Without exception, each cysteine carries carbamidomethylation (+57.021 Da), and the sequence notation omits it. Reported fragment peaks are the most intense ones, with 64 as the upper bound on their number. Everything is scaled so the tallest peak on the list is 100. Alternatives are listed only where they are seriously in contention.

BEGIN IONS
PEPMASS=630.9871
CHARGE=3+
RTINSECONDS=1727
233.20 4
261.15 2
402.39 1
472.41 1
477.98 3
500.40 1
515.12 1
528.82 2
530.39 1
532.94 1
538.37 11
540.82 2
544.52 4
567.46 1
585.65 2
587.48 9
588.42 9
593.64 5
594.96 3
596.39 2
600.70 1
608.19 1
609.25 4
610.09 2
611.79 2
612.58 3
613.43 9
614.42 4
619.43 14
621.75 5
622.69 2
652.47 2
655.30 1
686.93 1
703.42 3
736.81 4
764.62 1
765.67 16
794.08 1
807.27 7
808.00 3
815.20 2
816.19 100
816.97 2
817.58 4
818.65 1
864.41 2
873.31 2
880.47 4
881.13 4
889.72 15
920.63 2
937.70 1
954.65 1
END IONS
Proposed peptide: IFTGYRAQHNDSVGPTK
Confidence in the match: 0.99
Also possible: none close
Modifications: none
Elemental formula: C83H127N25O26
Theoretical neutral mass: 1889.9384 Da
Cleavages seen: 6 of 16
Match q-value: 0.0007
Protein match: Cryptic catabolic NAD-specific glutamate dehydrogenase GudB (gudB, P50735)
Residues: 64-80
Taxon: Bacillus subtilis
Neutral mass: 1889.939 Da
Order not fixed by the main ion series: G4-Q8, D11-K17
Labelled peaks: 233.20 = a2 | 261.15 = b2 | 477.98 = y9(2+) | 544.52 = y15(3+) | 587.48 = y16-18(3+) | 594.96 = b10(2+) | 703.42 = y7 | 765.67 = y14(2+) | 816.19 = y15(2+) | 817.58 = y8 | 818.65 = y8+i | 880.47 = y16-18(2+) | 889.72 = y16(2+)

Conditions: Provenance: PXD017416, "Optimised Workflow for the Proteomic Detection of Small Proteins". The sample comes from Bacillus subtilis subsp. subtilis str. 168. Sample details: strain: 168 trp+; material: cells; extract: Lys-C digest; method: LTQ Orbitrap Elite, CID. Fragment ions were generated by CID. Low-resolution MS/MS; allow 0.5 m/z on fragment masses.